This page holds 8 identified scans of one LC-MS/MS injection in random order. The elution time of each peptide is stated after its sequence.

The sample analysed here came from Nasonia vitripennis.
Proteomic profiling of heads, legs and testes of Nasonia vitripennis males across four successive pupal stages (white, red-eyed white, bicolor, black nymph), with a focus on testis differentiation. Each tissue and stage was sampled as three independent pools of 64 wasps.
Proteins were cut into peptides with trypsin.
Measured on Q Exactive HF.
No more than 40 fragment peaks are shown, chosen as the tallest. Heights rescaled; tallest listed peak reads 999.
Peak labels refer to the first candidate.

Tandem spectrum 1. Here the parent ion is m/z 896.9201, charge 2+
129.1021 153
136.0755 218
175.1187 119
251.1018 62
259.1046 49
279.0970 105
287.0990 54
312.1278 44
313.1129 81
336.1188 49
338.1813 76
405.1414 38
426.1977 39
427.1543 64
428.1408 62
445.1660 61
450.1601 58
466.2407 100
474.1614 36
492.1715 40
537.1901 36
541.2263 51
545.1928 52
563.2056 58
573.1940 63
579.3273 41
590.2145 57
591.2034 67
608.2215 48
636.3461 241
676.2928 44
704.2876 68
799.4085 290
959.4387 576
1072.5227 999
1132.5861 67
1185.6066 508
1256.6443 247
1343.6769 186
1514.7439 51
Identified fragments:
175.12: y1
338.18: y2
466.24: y3
579.33: y4
636.35: y5
799.41: y6
959.44: y7
1072.52: y8
1185.61: y9
1256.64: y10
1343.68: y11
1514.74: y13
279.10: b2
336.12: b3
450.16: b4
537.19: b5
590.21: b6-H2O
591.20: b6-NH3
704.29: b7-NH3
251.10: a2
259.10: int(GNS)
287.10: int(DGN)
136.08: immonium Y
Possible identities:
* YDGNSAILC(+57.02)YGLQYR (0.99)
Elution time: 72.5 minutes

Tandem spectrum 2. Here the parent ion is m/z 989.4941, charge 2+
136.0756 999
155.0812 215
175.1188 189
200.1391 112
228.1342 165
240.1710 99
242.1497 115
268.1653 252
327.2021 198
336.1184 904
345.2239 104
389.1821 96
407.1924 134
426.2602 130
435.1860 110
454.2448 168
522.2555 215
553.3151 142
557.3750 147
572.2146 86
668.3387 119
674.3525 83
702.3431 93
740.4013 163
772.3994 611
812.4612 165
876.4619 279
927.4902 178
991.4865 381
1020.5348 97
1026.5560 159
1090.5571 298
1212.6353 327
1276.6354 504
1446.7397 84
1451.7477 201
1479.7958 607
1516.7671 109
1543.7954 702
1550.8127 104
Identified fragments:
175.12: y1
345.22: y3
557.38: y5
876.46: y8
991.49: y9
1090.56: y10
1276.64: y11
1446.74: y13
1543.80: y14
772.40: y14 2+
336.12: b3
435.19: b4
702.34: b7
812.46: y8-CH4SO
927.49: y9-CH4SO
1026.56: y10-CH4SO
1212.64: y11-CH4SO
1479.80: y14-CH4SO
740.40: y14-CH4SO 2+
407.19: a4
674.35: a7
155.08: int(PG)
268.17: int(PGI)
454.24: int(PGIW)
553.32: int(PGIWV)
668.34: int(PGIWVD)
136.08: immonium Y
Possible identities:
* GDYVPGIWVDGM(+15.99)DVLAVR (0.99)
Elution time: 83.8 minutes

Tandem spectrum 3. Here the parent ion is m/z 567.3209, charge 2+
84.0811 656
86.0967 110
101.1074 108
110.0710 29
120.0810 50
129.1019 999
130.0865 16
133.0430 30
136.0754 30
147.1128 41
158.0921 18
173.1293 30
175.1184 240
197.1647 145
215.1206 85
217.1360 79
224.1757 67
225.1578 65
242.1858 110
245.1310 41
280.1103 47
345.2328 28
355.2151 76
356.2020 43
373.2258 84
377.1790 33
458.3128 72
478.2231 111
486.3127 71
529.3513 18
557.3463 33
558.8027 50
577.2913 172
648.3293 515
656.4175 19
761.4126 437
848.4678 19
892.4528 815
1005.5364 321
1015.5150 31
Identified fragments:
175.12: y1
377.18: y3
478.22: y4
577.29: y5
648.33: y6
761.41: y7
892.45: y8
1005.54: y9
242.19: b2
373.23: b3
486.31: b4
557.35: b5
656.42: b6
158.09: y1-NH3
224.18: b2-H2O
225.16: b2-NH3
355.22: b3-H2O
356.20: b3-NH3
101.11: a1
345.23: a3
458.31: a4
529.35: a5
558.80: prec-NH3 2+
217.14: int(LM-CO)
245.13: int(LM)
84.08: immonium K-NH3
86.10: immonium L/I
Possible identities:
* KLMIAVTSDR (0.99)
Elution time: 34.0 minutes

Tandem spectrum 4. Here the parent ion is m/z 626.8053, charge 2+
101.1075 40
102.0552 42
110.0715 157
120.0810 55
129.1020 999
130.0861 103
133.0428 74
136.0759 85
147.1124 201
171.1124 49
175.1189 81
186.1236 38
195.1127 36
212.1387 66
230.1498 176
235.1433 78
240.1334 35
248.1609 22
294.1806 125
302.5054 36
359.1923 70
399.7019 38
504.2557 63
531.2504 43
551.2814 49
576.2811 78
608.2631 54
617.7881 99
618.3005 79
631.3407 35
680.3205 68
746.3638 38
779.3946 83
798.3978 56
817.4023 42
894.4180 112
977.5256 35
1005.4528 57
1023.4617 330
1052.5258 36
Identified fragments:
147.11: y1
294.18: y2
551.28: y4
680.32: y5
779.39: y6
894.42: y7
1023.46: y8
576.28: y9 2+
230.15: b2
359.19: b3
129.10: y1-H2O
130.09: y1-NH3
1005.45: y8-H2O
212.14: b2-H2O
101.11: immonium K
102.06: immonium E
120.08: immonium F
Possible identities:
* TKEDVEQEFK (0.99)
Elution time: 23.4 minutes

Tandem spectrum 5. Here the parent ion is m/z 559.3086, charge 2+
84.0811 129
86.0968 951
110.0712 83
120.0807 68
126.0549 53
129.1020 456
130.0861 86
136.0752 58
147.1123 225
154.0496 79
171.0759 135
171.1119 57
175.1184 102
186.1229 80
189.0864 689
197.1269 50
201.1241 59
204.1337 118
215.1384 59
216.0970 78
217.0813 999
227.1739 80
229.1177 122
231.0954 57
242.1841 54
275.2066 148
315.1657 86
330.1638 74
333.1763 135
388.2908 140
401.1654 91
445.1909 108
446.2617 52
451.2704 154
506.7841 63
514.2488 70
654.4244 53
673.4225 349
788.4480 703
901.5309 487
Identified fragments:
147.11: y1
275.21: y2
388.29: y3
673.42: y6
788.45: y7
901.53: y8
451.27: y8 2+
217.08: b2
330.16: b3
445.19: b4
129.10: y1-H2O
130.09: y1-NH3
506.78: y9-H2O 2+
189.09: a2
171.11: int(LG)
201.12: int(ID-CO)
229.12: int(ID)
242.18: int(IK)
401.17: int(DLGD)
84.08: immonium K-NH3
86.10: immonium L/I
Possible identities:
* SEIDLGDIKK (0.99)
Elution time: 37.4 minutes

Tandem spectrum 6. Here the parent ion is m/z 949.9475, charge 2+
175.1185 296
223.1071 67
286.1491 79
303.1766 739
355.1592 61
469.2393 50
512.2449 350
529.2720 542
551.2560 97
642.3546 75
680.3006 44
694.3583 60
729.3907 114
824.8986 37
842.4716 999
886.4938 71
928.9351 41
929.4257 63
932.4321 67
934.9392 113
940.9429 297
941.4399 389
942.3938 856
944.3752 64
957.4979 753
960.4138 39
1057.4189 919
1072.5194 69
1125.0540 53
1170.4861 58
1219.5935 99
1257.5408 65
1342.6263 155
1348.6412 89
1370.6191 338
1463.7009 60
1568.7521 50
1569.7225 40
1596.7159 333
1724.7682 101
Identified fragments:
175.12: y1
303.18: y2
529.27: y4
642.35: y5
729.39: y6
842.47: y7
957.50: y8
1072.52: y9
1219.59: y10
1348.64: y11
824.90: y14 2+
551.26: b5
680.30: b6
942.39: b8
1057.42: b9
1257.54: b11
1370.62: b12
1596.72: b14
1724.77: b15
286.15: y2-NH3
512.24: y4-NH3
223.11: a2
1342.63: a12
940.94: prec-H2O 2+
941.44: prec-NH3 2+
355.16: int(PEQ)
Possible identities:
* SYSGREFDDLSIPEQR (0.99)
Elution time: 53.5 minutes

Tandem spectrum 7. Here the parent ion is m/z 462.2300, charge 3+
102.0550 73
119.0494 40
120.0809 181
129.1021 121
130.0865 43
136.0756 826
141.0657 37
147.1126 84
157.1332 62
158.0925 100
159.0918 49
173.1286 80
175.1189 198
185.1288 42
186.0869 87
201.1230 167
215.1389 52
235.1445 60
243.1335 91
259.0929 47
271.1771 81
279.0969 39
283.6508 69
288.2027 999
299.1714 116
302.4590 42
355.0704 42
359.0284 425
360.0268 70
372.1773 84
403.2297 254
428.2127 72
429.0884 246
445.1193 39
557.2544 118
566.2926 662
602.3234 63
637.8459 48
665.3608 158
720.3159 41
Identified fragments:
175.12: y1
288.20: y2
403.23: y3
566.29: y4
283.65: y4 2+
665.36: y5
186.09: b2
299.17: b3
428.21: b4
557.25: b5
720.32: b6
158.09: a2
271.18: a3
157.13: int(AL-CO)
185.13: int(AL)
215.14: int(LE-CO)
243.13: int(LE)
259.09: int(EE)
279.10: int(YD)
372.18: int(LEE)
102.06: immonium E
136.08: immonium Y
Possible identities:
* NALEEYVYDLR (0.99)
Elution time: 77.8 minutes

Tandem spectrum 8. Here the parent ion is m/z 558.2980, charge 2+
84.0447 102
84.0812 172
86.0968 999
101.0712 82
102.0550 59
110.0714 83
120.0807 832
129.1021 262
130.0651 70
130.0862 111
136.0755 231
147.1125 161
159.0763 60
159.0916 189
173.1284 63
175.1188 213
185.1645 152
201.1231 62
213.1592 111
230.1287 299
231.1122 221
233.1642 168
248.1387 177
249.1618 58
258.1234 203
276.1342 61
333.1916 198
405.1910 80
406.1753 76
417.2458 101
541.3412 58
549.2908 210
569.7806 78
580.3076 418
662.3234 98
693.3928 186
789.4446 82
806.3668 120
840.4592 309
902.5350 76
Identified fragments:
175.12: y1
417.25: y3
580.31: y4
693.39: y5
840.46: y6
276.13: b2
258.12: b2-H2O
405.19: b3-H2O
406.18: b3-NH3
101.07: a1
248.14: a2
549.29: prec-H2O 2+
84.04: immonium E-H2O
86.10: immonium L/I
102.06: immonium E
120.08: immonium F
136.08: immonium Y
Possible identities:
* QFFIYIER (0.99)
Elution time: 74.3 minutes